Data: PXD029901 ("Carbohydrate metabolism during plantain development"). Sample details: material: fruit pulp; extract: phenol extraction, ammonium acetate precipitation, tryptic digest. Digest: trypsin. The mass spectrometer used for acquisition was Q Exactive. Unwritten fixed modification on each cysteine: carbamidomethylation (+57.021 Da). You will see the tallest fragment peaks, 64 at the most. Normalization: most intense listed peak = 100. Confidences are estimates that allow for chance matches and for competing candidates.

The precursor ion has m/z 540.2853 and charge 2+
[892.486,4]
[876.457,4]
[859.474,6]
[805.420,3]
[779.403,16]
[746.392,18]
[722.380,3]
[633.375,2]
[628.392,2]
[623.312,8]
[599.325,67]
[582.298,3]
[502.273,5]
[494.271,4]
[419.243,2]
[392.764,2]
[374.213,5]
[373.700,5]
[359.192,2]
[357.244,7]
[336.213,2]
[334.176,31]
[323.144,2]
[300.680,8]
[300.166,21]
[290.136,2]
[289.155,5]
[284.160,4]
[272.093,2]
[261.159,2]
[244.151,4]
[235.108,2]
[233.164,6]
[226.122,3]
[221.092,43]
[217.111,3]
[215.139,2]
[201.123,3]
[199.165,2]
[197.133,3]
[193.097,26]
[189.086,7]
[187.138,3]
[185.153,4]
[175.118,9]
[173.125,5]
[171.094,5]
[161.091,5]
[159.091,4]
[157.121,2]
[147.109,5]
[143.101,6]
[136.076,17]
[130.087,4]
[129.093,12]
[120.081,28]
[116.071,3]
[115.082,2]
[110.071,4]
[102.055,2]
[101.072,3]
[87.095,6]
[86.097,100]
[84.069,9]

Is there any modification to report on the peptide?
Nope.

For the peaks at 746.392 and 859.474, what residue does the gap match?
The spacing comes out at 113.082. That corresponds to leucine or isoleucine (L/I), residue mass 113.084.

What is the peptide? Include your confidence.
GYLFPQGAAR [very strong, 99%]

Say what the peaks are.
86.097 L/I immonium; 101.072 Q immonium; 120.081 F immonium; 136.076 Y immonium; 175.118 y1; 193.097 a2; 221.092 b2; 233.164 internal LF-CO; 261.159 internal LF; 300.166 y6++; 334.176 b3; 373.700 y7++; 374.213 y4; 502.273 y5; 582.298 y6-NH3; 599.325 y6; 746.392 y7; 859.474 y8

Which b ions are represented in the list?
b2 and b3.